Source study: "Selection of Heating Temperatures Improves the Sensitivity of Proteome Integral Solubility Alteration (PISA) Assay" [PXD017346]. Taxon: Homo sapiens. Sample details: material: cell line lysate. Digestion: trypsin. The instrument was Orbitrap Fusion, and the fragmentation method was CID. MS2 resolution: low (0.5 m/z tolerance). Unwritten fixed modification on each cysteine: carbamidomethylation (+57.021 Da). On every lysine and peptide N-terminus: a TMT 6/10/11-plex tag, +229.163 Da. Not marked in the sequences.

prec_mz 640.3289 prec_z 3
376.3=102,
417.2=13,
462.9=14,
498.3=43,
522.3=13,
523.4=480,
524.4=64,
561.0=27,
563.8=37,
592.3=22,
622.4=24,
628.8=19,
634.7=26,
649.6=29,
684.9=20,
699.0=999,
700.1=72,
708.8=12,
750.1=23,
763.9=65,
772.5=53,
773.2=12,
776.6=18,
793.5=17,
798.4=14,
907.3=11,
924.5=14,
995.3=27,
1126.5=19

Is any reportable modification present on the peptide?
Negative.

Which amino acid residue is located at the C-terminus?
That is lysine (K).

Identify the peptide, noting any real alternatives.
WNACYAMGNVFK
Match probability: 99%

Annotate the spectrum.
b10++ (699.0), y2 (523.4), y1 (376.3), y2 iso1 (524.4), b11++ (772.5), b7++ (563.8), b9++ (649.6), y3 (622.4), b8++ (592.3), b7 (1126.5), y5 (793.5)

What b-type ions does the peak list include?
b7, b8, b9, b10 and b11.

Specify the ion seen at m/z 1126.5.
The signal at m/z 1126.5 is annotated b7: the first 7 residues (WNACYAM), charge 1+.

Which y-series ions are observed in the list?
y1, y2, y3 and y5.